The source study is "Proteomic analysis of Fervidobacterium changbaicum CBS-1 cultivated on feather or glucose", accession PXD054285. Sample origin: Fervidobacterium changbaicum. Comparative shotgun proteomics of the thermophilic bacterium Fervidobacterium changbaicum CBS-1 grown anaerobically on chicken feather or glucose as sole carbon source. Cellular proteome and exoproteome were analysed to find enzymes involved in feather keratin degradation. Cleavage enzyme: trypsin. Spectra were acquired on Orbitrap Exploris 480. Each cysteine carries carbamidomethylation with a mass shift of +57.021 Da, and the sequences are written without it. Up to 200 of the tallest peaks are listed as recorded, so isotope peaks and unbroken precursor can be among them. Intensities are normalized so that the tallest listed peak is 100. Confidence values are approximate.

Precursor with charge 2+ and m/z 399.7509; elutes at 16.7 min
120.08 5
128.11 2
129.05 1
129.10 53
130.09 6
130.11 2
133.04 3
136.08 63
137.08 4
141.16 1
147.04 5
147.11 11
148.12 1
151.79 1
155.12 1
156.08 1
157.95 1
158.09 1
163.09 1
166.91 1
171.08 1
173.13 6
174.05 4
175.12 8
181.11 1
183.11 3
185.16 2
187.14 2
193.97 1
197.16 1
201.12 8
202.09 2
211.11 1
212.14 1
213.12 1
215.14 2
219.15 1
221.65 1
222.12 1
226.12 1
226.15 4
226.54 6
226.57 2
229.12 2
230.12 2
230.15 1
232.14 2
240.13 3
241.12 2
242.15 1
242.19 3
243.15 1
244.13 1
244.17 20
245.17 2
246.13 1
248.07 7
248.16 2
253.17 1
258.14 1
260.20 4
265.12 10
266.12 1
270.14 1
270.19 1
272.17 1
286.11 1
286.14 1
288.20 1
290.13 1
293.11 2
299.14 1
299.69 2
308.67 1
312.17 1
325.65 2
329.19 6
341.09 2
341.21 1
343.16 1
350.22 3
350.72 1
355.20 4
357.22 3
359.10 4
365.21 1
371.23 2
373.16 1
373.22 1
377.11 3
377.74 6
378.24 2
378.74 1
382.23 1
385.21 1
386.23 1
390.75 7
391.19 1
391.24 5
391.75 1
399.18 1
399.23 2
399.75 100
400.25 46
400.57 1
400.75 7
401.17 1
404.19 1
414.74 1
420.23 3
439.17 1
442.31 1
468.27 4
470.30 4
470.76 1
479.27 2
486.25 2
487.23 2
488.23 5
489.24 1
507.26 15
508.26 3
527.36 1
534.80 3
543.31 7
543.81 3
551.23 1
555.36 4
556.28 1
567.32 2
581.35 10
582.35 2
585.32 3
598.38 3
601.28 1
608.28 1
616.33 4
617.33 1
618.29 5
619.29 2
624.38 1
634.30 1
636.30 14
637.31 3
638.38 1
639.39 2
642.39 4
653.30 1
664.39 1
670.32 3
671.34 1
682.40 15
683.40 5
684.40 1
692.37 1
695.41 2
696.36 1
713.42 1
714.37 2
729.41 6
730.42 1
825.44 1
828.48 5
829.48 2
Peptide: VTLRGPR
Certainty: 0.90
Alternatives: none close
Elemental formula: C34H63N13O9 | Share of listed intensity explained: 36% | Protein's organism: Fervidobacterium changbaicum | Observed mass: 797.487 Da
Fragment matches: 158.09 y1-NH3, 173.13 a2, 175.12 y1, 183.11 b2-H2O, 201.12 b2, 243.15 y4++, 272.17 y2, 299.69 y5++, 312.17 y3-NH3, 329.19 y3, 341.21 y6-H2O++, 350.22 y6++, 350.72 y6++ isotope, 390.75 precursor-H2O++, 391.24 precursor-H2O++ isotope, 391.75 precursor-H2O++ 2nd isotope, 399.75 precursor++, 400.25 precursor++ isotope, 400.75 precursor++ 2nd isotope, 468.27 y4-NH3, 470.30 b4, 581.35 y5-NH3, 582.35 y5-NH3 isotope, 598.38 y5, 624.38 b6, 682.40 y6-NH3, 683.40 y6-NH3 isotope
Probably mixed in: IKEVLKDEPK/3 at m/z 400.24, with 147.11 y1, 242.19 b2, 244.17 y2, 488.23 y4, 616.33 y5, 729.41 y6, 828.48 y7